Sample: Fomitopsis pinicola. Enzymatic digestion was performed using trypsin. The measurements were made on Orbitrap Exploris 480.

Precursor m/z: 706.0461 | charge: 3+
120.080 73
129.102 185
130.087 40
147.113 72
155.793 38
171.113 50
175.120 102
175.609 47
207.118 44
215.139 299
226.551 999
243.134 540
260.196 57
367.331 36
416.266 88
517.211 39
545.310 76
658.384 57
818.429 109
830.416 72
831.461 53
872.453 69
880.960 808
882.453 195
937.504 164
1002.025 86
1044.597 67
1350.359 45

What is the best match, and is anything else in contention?
IEIPANRYDLLC(+57.02)IEGIAR, 0.99

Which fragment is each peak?
880.960 is y15^2+; 243.134 is b2; 215.139 is a2; 937.504 is y16^2+; 818.429 is y7; 175.120 is y1; 416.266 is y4; 1002.025 is y17^2+; 545.310 is y5; 872.453 is y15-NH3^2+; 1044.597 is y9; 658.384 is y6; 171.113 is internal GI

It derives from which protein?
Phenylalanine--tRNA ligase beta subunit (DAEQUDRAFT_660495, A0A165U4R9, Daedalea quercina), residues 60 to 77 (not unique: other genes encoding it, 1).